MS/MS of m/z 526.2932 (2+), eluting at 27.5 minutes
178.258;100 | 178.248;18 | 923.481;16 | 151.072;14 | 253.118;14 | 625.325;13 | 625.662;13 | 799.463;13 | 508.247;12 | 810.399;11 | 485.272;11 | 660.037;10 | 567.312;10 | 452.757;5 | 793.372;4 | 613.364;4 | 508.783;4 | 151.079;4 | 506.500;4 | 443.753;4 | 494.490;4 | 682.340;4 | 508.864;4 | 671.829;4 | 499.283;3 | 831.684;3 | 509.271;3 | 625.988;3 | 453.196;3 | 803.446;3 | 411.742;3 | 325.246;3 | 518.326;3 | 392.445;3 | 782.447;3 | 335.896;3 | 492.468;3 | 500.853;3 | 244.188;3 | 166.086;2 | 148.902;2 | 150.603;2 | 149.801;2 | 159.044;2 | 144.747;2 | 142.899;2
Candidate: KIQDKSVSF
How sure: 99%
Runners-up: nothing close
Chemical formula: C47H78N12O15 | Monoisotopic mass: 1050.5710 Da | Intensity explained: 27% | Bond coverage: 7 of 8 | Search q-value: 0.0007 | Protein: Elongator complex protein 6 (ELP6, Q0PNE2) | Residues whose order the peaks leave open: S6-V7
Fragment matches: y1 166.09, y2 253.12, y5 567.31, y6 682.34, y7 810.40, y8 923.48, b4 485.27, b5 613.36, b7 799.46, b8^2+ 443.75, y7-NH3 793.37, b7-NH3 782.45

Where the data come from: In terms of species, the sample is from Homo sapiens. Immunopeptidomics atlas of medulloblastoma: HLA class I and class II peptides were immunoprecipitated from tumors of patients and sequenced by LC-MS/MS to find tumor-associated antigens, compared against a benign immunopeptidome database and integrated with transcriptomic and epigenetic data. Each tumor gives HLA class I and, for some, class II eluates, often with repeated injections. Digestion: none; peptides measured without protease treatment. The measurements used Orbitrap Fusion Lumos as the mass spectrometer and CID for fragmentation.